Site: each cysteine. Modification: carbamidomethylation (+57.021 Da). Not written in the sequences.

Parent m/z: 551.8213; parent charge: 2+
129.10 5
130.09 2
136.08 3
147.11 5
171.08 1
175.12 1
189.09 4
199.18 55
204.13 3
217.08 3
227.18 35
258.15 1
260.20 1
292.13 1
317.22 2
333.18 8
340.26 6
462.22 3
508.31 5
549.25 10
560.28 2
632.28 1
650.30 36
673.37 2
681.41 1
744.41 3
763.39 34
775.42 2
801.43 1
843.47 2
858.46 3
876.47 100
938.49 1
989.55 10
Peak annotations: y(1) 147.11, y(3) 333.18, y(4) 462.22, y(5) 549.25, y(6) 650.30, y(7) 763.39, y(8) 876.47, y(9) 989.55, b(2) 227.18, b(3) 340.26, y(1)-H2O 129.10, y(1)-NH3 130.09, y(2)-H2O 258.15, y(6)-H2O 632.28, y(8)-H2O 858.46, a(2) 199.18, TS-H2O internal 171.08, TS internal 189.09, SE internal 217.08
Proposed peptide: ILLITSEGEK [50%] or IILITSEGEK [50%]
These differ only by I and L, which have the same mass.

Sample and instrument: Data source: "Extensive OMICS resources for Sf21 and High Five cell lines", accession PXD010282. The study's record names Spodoptera frugiperda and Trichoplusia ni. Experimental condition: strain: High Five; material: cells; extract: tryptic peptides, high pH reversed-phase prefractionated; method: MaxQuant Andromeda peak list, HCD FTMS. Digestion protease: trypsin. The peak lists were processed by MaxQuant, which moves fragments of known charge to their 1+ m/z.